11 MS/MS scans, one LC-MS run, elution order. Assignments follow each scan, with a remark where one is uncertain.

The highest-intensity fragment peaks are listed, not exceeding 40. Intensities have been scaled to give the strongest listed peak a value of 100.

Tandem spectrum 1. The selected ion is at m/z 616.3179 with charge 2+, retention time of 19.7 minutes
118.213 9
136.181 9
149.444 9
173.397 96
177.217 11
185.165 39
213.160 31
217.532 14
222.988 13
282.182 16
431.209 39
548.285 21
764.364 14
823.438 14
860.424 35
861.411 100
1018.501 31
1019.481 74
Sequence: LVSAPTN(deam)TGTNR (85%)
Calculated monoisotopic mass: 1230.6204 Da; Species: Ferrimicrobium acidiphilum; Residues whose order the peaks leave open: L1-V2, S3-A4, T6-N7, T8-R12
Ions assigned: {"a2+": 185.17, "b2+": 213.16, "b3-H2O+": 282.18, "y8++": 431.21, "y5+": 548.29, "y7+": 764.36, "y8+": 861.41, "y10+": 1019.48}

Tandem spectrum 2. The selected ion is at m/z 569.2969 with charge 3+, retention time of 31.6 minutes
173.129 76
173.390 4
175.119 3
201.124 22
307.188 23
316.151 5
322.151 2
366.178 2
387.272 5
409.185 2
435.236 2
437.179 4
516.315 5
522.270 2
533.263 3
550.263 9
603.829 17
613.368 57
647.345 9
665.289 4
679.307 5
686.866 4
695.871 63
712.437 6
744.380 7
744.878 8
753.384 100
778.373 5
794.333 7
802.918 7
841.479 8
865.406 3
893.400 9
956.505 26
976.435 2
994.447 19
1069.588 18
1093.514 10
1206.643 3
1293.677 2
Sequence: TVDPSHLDEVPQ(deam)IVR (99%)
Calculated monoisotopic mass: 1704.8683 Da; Species: Ferrimicrobium acidiphilum; Residues whose order the peaks leave open: I13-V14
Ions assigned: {"a2+": 173.13, "y1+": 175.12, "b2+": 201.12, "y5++": 307.19, "b3+": 316.15, "int(PSH)": 322.15, "int(HLD)": 366.18, "y3+": 387.27, "int(PSHL)": 435.24, "int(DPSH)": 437.18, "y4+": 516.32, "int(PSHLD)": 550.26, "y10++": 603.83, "y5+": 613.37, "y11++": 647.35, "int(PSHLDE)": 679.31, "y12-H2O++": 686.87, "y12++": 695.87, "y6+": 712.44, "y13-H2O++": 744.38, "y13-NH3++": 744.88, "y13++": 753.38, "y14++": 802.92, "y7+": 841.48, "b8+": 865.41, "y8+": 956.51, "b9-H2O+": 976.44, "b9+": 994.45, "y9+": 1069.59, "b10+": 1093.51, "y10+": 1206.64, "y11+": 1293.68}

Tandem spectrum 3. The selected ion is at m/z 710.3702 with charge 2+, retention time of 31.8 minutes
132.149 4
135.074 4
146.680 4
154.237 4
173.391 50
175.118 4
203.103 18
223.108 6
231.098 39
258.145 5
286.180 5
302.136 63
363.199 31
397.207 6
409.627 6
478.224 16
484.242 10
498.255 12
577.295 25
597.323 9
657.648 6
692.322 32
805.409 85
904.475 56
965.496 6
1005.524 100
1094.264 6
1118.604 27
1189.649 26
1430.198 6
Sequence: TEALTVIDVN(deam)TSR (99%)
Calculated monoisotopic mass: 1418.7253 Da; Species: Ferrimicrobium acidiphilum; Residues whose order the peaks leave open: T1-E2, T11-S12
Ions assigned: {"y1+": 175.12, "a2+": 203.10, "b2+": 231.10, "b3+": 302.14, "y3+": 363.20, "b4-H2O+": 397.21, "y4+": 478.22, "b5-H2O+": 498.26, "y5+": 577.30, "b6-H2O+": 597.32, "y6+": 692.32, "y7+": 805.41, "y8+": 904.48, "y9+": 1005.52, "y10+": 1118.60, "y11+": 1189.65}

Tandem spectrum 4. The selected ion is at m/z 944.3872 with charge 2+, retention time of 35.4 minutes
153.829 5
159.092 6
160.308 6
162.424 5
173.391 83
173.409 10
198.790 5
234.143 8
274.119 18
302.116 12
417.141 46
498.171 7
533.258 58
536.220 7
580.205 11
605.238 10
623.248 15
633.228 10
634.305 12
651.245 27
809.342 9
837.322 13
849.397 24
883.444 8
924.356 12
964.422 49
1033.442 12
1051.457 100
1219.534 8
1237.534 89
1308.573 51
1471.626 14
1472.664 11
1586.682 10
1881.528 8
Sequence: N(deam)WDYAWSN(deam)SQTPSDSK (98%)
Calculated monoisotopic mass: 1886.7595 Da; Species: Ferrimicrobium acidiphilum; Residues whose order the peaks leave open: N1-W2, S9-Q10, P12-D14, S15-K16
Ions assigned: {"immonium W": 159.09, "y2+": 234.14, "a2+": 274.12, "b2+": 302.12, "b3+": 417.14, "y5+": 533.26, "b4+": 580.21, "a5+": 623.25, "b5-H2O+": 633.23, "y6+": 634.31, "b5+": 651.25, "b6+": 837.32, "y8+": 849.40, "b7+": 924.36, "y9+": 964.42, "y10-H2O+": 1033.44, "y10+": 1051.46, "y11-H2O+": 1219.53, "y11+": 1237.53, "y12+": 1308.57, "y13+": 1471.63}

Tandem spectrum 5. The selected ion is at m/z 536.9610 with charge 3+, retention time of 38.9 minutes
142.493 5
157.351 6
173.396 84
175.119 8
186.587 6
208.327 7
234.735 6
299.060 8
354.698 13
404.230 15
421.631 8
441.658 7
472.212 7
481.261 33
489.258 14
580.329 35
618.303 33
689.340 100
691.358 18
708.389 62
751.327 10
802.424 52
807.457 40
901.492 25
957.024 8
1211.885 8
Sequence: HMLVVQVIAQ(deam)QWR (98%)
Calculated monoisotopic mass: 1607.8606 Da; Species: Ferrimicrobium acidiphilum; Residues whose order the peaks leave open: H1-V4, Q11-W12
Ions assigned: {"y1+": 175.12, "b6++": 354.70, "b7++": 404.23, "b4+": 481.26, "y3+": 489.26, "b5+": 580.33, "y4+": 618.30, "y5+": 689.34, "b6-NH3+": 691.36, "b6+": 708.39, "y6+": 802.42, "b7+": 807.46, "y7+": 901.49}

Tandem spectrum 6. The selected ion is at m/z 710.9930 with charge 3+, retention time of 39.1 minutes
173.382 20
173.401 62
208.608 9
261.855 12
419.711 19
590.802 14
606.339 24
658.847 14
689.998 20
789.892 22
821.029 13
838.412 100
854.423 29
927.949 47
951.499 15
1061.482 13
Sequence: M(ox)EFEFDEDLAQ(deam)LRDTVR (75%)
Ions assigned: {"y11++": 658.85, "y13++": 789.89, "y14++": 854.42, "y15++": 927.95}

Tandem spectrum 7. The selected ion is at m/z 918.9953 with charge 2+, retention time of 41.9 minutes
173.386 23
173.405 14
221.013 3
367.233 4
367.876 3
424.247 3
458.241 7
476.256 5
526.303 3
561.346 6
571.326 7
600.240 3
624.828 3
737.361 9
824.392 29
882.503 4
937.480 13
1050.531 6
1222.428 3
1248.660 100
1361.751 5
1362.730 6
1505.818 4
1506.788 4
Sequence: LAFGSLPTLISPSSYQR (90%)
Calculated monoisotopic mass: 1835.9781 Da; Species: Ferrimicrobium acidiphilum; Residues whose order the peaks leave open: L1-F3, G4-S5, P7-L9, P12-R17
Ions assigned: {"b5-H2O+": 458.24, "b5+": 476.26, "b6-H2O+": 571.33, "y11++": 624.83, "y6+": 737.36, "y7+": 824.39, "b9-H2O+": 882.50, "y8+": 937.48, "y11+": 1248.66, "y12+": 1361.75, "y14+": 1505.82}

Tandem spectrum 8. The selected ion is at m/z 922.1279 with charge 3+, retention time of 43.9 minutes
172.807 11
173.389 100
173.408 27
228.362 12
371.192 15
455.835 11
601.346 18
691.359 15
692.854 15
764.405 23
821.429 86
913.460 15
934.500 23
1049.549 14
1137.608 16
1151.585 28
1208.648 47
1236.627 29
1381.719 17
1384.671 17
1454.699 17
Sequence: TSC(cam)IGDVVVHQLAFGMNLGYGAAINR via the M+1 peak (90%)
Calculated monoisotopic mass: 2762.3632 Da; Species: Ferrimicrobium acidiphilum; Residues whose order the peaks leave open: T1-I4, G5-L12, A13-F14, G15-N17, G21-R26
Ions assigned: {"int(GDVV)": 371.19, "y6+": 601.35, "y7+": 764.41, "y8+": 821.43, "b9-H2O+": 913.46, "y9+": 934.50, "y22++": 1151.59, "y12+": 1236.63, "y14+": 1454.70}

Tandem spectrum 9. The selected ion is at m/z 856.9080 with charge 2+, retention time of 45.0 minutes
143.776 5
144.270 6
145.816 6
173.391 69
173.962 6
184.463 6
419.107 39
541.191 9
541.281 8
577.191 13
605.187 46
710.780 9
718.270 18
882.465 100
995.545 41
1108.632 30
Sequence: C(pyrocam)M(ox)AGWLLPLMGHATR (35%)
Ions assigned: {"b4+": 419.11, "b5-CH4SO+": 541.19, "y5+": 541.28, "a5+": 577.19, "b5+": 605.19, "b6+": 718.27, "y8+": 882.47, "y9+": 995.55, "y10+": 1108.63}

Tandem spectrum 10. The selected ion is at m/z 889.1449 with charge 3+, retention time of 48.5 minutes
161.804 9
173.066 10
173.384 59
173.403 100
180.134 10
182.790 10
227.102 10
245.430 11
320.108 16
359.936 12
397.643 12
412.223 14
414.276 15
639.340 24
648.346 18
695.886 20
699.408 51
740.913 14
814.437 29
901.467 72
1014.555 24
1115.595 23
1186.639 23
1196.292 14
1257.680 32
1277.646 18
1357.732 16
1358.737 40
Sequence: SPQVLAGLNWQTIAATLSDPTSPVAK (90%)
Calculated monoisotopic mass: 2664.4123 Da; Species: Ferrimicrobium acidiphilum; Residues whose order the peaks leave open: S1-V4, L5-I13, P20-S22, P23-K26
Ions assigned: {"b4+": 412.22, "y4+": 414.28, "y7+": 699.41, "y8+": 814.44, "y9+": 901.47, "y10+": 1014.56, "y11+": 1115.60, "y12+": 1186.64, "y13+": 1257.68}

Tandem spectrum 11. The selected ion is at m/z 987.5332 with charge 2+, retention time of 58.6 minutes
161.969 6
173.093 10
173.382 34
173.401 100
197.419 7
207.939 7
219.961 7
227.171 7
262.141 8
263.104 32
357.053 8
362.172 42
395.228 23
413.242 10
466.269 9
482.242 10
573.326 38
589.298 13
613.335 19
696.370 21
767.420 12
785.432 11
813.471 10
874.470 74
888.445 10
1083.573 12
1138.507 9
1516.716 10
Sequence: DFVLNPLSTLPGFPTLTAA (90%)
Calculated monoisotopic mass: 1973.0510 Da; Species: Ferrimicrobium acidiphilum; Residues whose order the peaks leave open: D1-F2, L4-N5, P6-L10, P11-F13, P14-L16, T17-A19
Ions assigned: {"y3+": 262.14, "b2+": 263.10, "b3+": 362.17, "int(PTLT)": 413.24, "y6+": 573.33, "b5+": 589.30, "int(PGFPTL)": 613.34, "y9+": 874.47, "b10-NH3+": 1083.57}

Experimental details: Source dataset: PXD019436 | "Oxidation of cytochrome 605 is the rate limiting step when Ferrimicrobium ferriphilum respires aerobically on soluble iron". The sample was obtained from Ferrimicrobium acidiphilum DSM 19497. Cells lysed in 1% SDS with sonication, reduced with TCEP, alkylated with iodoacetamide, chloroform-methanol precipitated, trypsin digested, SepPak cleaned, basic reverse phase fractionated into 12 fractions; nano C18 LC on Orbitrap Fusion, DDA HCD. Sample conditions: run type: fraction series; strain: DSM 19497; material: cells; fraction: basic reverse phase fraction 06. Digestion enzyme: trypsin. Data were collected with HCD fragmentation on Orbitrap Fusion.